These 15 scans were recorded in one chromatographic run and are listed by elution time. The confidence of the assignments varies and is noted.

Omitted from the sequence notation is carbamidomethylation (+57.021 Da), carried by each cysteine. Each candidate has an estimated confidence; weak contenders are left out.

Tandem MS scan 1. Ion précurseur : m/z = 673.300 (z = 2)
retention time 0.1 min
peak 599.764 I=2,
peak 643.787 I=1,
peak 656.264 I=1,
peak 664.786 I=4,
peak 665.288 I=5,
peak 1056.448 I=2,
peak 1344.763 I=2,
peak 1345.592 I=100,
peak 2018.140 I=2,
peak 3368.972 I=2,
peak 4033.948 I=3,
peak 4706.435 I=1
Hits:
1. FRDNQHEEDR (uncertain, 60%)
2. other (uncertain, 40%)
Fragment annotation: 599.76 y9(2+), 664.79 precursor-NH3(2+), 665.29 precursor-NH3(2+) 13C, 1056.45 b8, 1345.59 precursor

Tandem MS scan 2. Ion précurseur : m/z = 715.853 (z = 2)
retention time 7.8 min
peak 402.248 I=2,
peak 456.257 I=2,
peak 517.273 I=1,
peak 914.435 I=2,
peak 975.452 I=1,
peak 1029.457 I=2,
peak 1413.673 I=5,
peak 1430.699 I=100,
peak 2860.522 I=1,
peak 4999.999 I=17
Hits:
1. RLADSQQDDVQR (probable, 90%)
Fragment annotation: 402.25 y3, 456.26 b4, 517.27 y4, 914.44 b8, 975.45 y8, 1029.46 b9, 1430.70 precursor

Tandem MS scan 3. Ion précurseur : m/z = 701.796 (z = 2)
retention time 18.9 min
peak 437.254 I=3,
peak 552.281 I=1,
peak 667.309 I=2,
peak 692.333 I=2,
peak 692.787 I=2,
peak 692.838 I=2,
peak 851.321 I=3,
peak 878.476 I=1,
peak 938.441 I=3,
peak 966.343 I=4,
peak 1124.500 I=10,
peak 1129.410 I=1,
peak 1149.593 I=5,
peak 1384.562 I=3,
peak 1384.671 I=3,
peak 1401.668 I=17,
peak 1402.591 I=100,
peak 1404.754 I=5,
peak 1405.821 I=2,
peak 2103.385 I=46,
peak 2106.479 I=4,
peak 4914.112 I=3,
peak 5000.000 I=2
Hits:
1. YDADRDDDYVR (probable, 90%)
Fragment annotation: 437.25 y3, 552.28 y4, 667.31 y5, 692.79 precursor-H2O(2+), 851.32 b7, 938.44 y7, 966.34 b8, 1124.50 y9, 1129.41 b9, 1402.59 precursor

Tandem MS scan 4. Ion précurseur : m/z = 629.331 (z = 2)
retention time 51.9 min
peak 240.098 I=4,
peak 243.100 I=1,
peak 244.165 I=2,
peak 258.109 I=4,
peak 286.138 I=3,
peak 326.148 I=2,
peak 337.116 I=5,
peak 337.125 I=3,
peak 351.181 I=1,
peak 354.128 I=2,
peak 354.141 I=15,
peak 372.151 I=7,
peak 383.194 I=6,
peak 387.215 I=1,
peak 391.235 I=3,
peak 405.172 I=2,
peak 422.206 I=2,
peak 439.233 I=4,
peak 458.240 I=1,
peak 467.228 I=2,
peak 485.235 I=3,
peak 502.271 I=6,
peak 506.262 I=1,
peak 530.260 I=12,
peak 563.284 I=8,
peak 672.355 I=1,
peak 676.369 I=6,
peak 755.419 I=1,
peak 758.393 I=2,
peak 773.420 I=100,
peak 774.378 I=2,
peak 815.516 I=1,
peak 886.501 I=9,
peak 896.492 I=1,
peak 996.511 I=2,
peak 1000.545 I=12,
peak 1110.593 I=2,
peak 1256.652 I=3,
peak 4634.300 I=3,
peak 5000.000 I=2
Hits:
1. EQNIPLGDFPK (secure, 99%)
Fragment annotation: 240.10 b2-H2O, 244.17 y2, 258.11 b2, 286.14 int(LGD), 354.14 b3-H2O, 372.15 b3, 383.19 int(PLGD), 387.22 y7(2+), 391.24 y3, 467.23 b4-H2O, 485.24 b4, 506.26 y4, 530.26 int(PLGDF), 563.28 y5, 676.37 y6, 755.42 y7-H2O, 773.42 y7, 886.50 y8, 1000.55 y9, 1110.59 y10-H2O

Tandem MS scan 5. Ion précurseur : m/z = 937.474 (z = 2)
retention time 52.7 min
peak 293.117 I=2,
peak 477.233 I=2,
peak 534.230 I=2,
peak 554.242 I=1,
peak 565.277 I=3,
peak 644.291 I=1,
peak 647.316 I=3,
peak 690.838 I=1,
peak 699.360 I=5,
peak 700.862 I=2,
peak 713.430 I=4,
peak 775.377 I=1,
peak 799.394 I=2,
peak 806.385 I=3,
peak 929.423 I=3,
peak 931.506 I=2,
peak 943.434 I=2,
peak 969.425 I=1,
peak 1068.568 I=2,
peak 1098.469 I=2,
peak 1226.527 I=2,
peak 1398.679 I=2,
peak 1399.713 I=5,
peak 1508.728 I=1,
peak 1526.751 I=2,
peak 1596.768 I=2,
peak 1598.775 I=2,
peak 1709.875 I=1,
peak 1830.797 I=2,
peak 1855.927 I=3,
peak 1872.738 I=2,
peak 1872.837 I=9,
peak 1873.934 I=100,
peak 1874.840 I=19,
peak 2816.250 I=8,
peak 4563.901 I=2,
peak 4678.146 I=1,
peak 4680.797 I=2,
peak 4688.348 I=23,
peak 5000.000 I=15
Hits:
1. YIAEPTMHSMPAVALSR (probable, 90%)
Fragment annotation: 477.23 b4, 690.84 y13-NH3(2+), 699.36 y13(2+), 713.43 y7, 799.39 y15(2+), 806.39 b7, 931.51 y9, 943.43 b8, 1068.57 y10, 1508.73 y14-H2O, 1526.75 y14, 1873.93 precursor
Probably mixed in: YNQQIQECMIFENR, charge 2, m/z 936.92; its peaks: 534.23 b4, 565.28 y4, 647.32 b5, 775.38 b6, 969.43 y7, 1098.47 y8, 1226.53 y9

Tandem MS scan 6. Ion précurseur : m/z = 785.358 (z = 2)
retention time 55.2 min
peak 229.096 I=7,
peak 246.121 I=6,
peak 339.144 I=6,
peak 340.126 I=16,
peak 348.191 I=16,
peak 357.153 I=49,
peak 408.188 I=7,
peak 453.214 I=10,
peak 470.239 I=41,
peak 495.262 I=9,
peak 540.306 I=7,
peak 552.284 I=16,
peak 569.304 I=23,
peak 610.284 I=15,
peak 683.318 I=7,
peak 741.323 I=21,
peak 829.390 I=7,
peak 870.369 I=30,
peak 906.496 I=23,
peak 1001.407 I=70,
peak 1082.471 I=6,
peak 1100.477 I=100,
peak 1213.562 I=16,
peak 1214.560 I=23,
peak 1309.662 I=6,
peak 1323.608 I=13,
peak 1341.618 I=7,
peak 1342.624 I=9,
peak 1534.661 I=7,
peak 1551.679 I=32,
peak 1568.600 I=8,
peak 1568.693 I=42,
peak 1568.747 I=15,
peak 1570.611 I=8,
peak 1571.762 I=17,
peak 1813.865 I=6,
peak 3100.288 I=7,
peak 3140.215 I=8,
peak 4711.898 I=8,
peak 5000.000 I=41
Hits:
1. NNQIVMEMDFSNK (secure, 99%)
Fragment annotation: 229.10 b2, 339.14 b3-H2O, 340.13 b3-NH3, 348.19 y3, 357.15 b3, 453.21 b4-NH3, 470.24 b4, 495.26 y4, 552.28 b5-NH3, 569.30 b5, 610.28 y5, 683.32 b6-NH3, 741.32 y6, 829.39 b7, 870.37 y7, 1001.41 y8, 1082.47 y9-H2O, 1100.48 y9, 1213.56 y10, 1214.56 y10 13C, 1323.61 y11-H2O, 1341.62 y11, 1342.62 y11 13C

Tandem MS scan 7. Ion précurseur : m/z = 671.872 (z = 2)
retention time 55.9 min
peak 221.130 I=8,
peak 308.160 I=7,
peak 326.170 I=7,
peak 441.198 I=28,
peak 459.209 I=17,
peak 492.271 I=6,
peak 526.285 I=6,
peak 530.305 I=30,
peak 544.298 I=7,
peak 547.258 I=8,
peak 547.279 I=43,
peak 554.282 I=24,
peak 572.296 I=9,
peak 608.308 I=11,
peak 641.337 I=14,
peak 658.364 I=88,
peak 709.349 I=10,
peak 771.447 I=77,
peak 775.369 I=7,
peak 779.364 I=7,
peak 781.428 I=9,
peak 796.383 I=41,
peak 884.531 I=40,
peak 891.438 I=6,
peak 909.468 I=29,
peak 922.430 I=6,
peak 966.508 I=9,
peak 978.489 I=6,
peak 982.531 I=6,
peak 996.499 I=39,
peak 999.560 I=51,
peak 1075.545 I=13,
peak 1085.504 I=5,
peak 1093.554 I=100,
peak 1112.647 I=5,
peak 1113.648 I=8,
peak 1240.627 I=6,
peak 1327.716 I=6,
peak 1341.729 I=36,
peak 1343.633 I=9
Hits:
1. ETIDLLQNQIR (secure, 99%)
Fragment annotation: 326.17 b3-H2O, 441.20 b4-H2O, 459.21 b4, 530.31 y4, 544.30 a5, 554.28 b5-H2O, 572.30 b5, 641.34 y5-NH3, 658.36 y5, 771.45 y6, 884.53 y7, 909.47 b8-H2O, 982.53 y8-NH3, 999.56 y8, 1112.65 y9

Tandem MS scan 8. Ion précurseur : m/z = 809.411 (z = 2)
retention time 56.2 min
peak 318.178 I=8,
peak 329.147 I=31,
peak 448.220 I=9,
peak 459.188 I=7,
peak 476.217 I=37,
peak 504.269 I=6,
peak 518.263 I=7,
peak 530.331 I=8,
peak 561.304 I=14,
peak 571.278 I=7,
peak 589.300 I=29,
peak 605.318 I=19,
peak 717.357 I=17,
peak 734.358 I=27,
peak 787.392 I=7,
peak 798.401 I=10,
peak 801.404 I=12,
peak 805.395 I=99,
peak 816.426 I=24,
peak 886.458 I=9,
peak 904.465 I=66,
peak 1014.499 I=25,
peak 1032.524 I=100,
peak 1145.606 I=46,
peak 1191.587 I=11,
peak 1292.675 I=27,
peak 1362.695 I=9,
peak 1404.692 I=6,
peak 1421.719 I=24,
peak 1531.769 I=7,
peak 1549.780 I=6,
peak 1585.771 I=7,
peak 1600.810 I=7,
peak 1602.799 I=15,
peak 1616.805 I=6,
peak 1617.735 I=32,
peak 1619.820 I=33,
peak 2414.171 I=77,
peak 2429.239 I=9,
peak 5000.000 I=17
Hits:
1. ANAGIDCCIILVGNK (uncertain, 60%)
2. other (uncertain, 40%)
Fragment annotation: 318.18 y3, 530.33 y5, 1191.59 y10

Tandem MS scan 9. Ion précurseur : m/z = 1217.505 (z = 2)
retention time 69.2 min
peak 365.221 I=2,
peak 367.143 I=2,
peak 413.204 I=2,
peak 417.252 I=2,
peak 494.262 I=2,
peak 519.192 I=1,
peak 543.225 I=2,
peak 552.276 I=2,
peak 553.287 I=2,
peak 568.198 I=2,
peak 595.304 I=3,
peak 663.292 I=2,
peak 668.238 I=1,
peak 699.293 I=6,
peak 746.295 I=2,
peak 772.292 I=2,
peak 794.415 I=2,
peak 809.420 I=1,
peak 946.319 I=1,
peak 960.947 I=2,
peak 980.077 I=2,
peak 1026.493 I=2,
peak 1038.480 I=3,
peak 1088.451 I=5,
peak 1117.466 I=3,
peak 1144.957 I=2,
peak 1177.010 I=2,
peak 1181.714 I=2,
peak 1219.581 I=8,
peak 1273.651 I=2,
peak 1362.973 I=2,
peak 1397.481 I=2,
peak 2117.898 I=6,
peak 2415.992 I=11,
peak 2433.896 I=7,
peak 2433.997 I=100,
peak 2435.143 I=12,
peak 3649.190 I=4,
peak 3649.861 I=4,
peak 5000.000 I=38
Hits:
1. DSGGPGDICSSESFNDDVTEFAK (probable, 90%)
Fragment annotation: 365.22 y3, 494.26 y4, 568.20 b7-H2O, 595.30 y5, 699.29 b8, 1038.48 y9, 2117.90 y19, 2434.00 precursor

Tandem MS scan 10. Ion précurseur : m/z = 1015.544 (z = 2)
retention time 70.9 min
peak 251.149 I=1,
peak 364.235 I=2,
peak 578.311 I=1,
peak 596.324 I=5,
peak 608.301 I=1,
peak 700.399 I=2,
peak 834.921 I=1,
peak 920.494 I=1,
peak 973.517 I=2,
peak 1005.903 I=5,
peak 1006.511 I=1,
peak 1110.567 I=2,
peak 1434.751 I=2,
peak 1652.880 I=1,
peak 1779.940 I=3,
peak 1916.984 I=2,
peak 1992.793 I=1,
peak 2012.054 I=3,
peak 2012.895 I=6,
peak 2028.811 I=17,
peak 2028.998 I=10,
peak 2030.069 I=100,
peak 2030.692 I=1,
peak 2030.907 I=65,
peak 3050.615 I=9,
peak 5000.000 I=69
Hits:
1. IHLTMPNIHCLPVDLTR (probable, 85%)
2. other (outside chance, 15%)
Fragment annotation: 251.15 b2, 364.24 b3, 578.31 b5-H2O, 596.32 b5, 700.40 y6, 920.49 b8, 973.52 y8, 1110.57 y9, 1434.75 y12, 1779.94 y15, 1916.98 y16, 2030.07 precursor

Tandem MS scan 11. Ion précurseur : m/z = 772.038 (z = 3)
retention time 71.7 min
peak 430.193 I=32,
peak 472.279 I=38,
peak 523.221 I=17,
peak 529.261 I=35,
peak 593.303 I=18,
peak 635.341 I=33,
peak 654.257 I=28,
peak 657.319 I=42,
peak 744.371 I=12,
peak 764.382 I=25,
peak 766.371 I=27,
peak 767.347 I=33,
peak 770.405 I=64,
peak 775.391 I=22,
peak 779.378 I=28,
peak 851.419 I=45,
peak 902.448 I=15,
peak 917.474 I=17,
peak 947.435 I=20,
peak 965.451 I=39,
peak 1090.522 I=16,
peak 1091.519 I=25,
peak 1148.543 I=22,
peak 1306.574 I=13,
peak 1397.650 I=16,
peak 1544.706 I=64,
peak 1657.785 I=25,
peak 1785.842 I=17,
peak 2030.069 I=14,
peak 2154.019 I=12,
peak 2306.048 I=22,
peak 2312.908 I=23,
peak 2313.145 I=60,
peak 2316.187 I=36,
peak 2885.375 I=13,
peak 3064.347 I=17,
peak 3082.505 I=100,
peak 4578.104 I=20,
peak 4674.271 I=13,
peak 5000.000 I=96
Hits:
1. AATDAVQIFGGNGFNSEYPVEK (probable, 90%)
Fragment annotation: 430.19 b5, 472.28 y4, 529.26 b6, 635.34 y5, 657.32 b7, 764.38 y6, 766.37 precursor-NH3(3+), 770.41 b8, 851.42 y7, 917.47 b9, 965.45 y8, 1544.71 y14, 1657.79 y15, 1785.84 y16, 2154.02 y20-H2O

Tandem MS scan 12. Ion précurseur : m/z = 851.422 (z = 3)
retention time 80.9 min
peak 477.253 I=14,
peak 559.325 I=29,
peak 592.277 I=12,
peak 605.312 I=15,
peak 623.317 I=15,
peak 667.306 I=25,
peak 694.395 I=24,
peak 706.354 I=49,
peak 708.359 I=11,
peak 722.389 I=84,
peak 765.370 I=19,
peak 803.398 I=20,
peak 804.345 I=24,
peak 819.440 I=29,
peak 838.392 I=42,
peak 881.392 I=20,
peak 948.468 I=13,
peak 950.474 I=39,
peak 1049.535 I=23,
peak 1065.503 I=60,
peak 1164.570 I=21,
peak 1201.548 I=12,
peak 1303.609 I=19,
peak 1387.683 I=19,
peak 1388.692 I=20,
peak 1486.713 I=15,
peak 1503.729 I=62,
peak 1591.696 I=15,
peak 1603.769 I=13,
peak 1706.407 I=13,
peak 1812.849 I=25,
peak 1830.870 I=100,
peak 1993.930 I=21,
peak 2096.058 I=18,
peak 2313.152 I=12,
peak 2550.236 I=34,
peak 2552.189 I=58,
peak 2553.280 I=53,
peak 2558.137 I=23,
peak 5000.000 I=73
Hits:
1. AVLQFYPETPNQVDMITQQAMK (secure, 99%)
Fragment annotation: 477.25 y4, 559.33 b5, 605.31 y5, 667.31 int(PETPNQ), 694.40 a6, 706.35 y6, 722.39 b6, 819.44 b7, 948.47 b8, 950.47 y8, 1049.54 b9, 1065.50 y9, 1164.57 y10, 1388.69 b12, 1486.71 y13-NH3, 1503.73 y13, 1812.85 y16-H2O, 1830.87 y16, 1993.93 y17

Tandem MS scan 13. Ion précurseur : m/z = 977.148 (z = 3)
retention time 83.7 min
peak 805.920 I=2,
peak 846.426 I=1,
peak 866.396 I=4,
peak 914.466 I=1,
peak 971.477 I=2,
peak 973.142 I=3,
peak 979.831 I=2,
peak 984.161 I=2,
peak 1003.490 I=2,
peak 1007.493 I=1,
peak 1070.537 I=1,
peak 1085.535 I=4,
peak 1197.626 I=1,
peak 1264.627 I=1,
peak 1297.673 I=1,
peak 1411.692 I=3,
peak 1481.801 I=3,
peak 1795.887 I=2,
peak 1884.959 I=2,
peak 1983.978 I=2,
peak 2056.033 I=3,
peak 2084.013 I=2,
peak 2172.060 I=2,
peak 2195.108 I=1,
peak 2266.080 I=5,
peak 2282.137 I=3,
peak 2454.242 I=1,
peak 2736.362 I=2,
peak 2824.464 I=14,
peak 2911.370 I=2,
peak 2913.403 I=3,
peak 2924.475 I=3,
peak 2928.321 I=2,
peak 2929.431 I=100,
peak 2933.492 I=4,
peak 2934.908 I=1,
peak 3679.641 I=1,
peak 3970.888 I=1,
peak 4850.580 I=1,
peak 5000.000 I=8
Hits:
1. RAELEKEELQAALEDAESALEQEEAK (uncertain, 60%)
2. other (uncertain, 40%)
Fragment annotation: 805.92 b14(2+), 846.43 y7, 971.48 precursor-NH3(3+), 1297.67 b11, 1481.80 b13, 2056.03 a19, 2084.01 b19, 2454.24 b22, 2929.43 precursor

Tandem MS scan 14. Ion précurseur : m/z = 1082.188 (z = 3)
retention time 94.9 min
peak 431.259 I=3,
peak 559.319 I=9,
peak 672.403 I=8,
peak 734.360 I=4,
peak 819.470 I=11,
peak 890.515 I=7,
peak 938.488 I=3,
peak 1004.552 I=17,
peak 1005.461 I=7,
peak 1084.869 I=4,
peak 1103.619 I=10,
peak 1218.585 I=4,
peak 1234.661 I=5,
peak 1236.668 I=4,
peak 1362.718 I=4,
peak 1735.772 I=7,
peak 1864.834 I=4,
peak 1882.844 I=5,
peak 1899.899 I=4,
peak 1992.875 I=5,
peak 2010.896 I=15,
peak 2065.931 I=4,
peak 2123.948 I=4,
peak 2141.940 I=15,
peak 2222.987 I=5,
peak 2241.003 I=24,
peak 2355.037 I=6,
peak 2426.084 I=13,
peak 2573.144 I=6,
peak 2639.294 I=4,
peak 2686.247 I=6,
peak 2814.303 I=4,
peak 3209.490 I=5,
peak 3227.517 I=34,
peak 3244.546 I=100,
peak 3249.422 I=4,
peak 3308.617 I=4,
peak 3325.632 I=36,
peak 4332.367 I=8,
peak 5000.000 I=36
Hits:
1. ETSIHGVTLYSSSEDEFQMVNAFLQNGLK (probable, 90%)
Fragment annotation: 431.26 y4, 559.32 y5, 672.40 y6, 819.47 y7, 890.52 y8, 938.49 b9, 1004.55 y9, 1103.62 y10, 1234.66 y11, 1362.72 y12, 1735.77 b16, 1864.83 b17-H2O, 1882.84 b17, 1992.88 b18-H2O, 2010.90 b18, 2123.95 b19-H2O, 2141.94 b19, 2222.99 b20-H2O, 2241.00 b20, 2355.04 b21, 2426.08 b22, 2573.14 b23, 2686.25 b24, 2814.30 b25, 3244.55 precursor

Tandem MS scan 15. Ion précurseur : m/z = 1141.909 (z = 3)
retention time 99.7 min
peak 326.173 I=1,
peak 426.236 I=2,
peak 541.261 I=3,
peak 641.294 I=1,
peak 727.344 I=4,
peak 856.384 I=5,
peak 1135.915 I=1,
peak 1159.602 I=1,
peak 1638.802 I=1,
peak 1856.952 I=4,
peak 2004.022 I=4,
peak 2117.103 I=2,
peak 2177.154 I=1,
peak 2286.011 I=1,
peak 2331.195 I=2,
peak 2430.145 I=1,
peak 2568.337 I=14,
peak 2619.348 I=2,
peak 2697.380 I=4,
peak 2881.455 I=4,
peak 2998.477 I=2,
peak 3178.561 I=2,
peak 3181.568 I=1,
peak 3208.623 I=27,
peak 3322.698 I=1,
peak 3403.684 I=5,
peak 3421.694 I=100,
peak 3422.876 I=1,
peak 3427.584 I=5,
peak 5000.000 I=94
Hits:
1. TNPLDWEPFFSQLDTFTLQVEQIEEIRK (probable, 90%)
Fragment annotation: 326.17 int(PLD), 426.24 b4, 541.26 b5, 641.29 int(PLDWE), 727.34 b6, 856.38 b7, 1135.92 precursor-H2O(3+), 2177.15 y18, 2568.34 y21, 2697.38 y22, 2998.48 y24, 3208.62 y26, 3322.70 y27
Probably mixed in: EISSDGDVSTVDVIFPSSPFFLWLHPEMLR, charge 3, m/z 1140.90; its peaks: 1856.95 y15, 2004.02 y16, 2117.10 y17, 2331.20 y19, 3178.56 y28

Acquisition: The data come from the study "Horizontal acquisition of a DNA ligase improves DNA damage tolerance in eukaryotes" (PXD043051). Species: Adineta vaga. Sample details: material: whole animal soluble protein extract. Peptides were produced with trypsin as the protease. The spectra were recorded on timsTOF Pro.